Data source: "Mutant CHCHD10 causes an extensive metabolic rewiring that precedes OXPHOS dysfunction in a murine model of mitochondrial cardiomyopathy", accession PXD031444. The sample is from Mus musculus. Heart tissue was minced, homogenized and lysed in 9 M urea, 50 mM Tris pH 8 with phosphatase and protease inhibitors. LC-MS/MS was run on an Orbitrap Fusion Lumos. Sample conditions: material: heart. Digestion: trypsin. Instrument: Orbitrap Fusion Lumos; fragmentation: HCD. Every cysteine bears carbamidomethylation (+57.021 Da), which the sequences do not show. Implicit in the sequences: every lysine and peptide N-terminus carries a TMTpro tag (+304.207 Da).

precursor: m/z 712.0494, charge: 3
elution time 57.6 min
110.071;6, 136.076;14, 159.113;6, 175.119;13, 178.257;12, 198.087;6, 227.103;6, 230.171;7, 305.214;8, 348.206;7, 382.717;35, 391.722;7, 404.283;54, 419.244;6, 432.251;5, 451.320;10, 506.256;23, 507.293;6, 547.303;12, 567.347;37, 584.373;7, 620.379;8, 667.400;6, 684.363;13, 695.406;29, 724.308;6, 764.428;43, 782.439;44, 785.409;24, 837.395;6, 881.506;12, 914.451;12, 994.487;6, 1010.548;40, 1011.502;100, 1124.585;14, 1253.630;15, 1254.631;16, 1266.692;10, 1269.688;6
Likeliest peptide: VYQSVELPETHQMLR (near certain)
Modifications: only the fixed ones; Elemental formula: C88[13C]7H153N23[15N]2O28S; Intensity explained: 79%; Bonds covered: 13 of 14; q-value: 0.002; Taxon: Mus musculus; Observed mass: 2133.126 Da; Termini: one end was not made by the enzyme; Residues whose order the peaks leave open: M13-L14
Matched peaks:
1011.50: y(8)
404.28: b(1)
782.44: b(4)
764.43: b(4)-H2O
1010.55: b(6)
567.35: b(2)
695.41: b(3)
785.41: y(6)
506.26: y(8)(2+)
1254.63: y(10)+i
1253.63: y(10)
1124.59: y(9)
136.08: imm. Y
175.12: y(1)
684.36: y(5)
547.30: y(4)
881.51: b(5)
914.45: y(7)
305.21: whole tag
110.07: imm. H
227.10: internal-PE
724.31: internal-PETHQM
419.24: y(3)
994.49: y(8)-NH3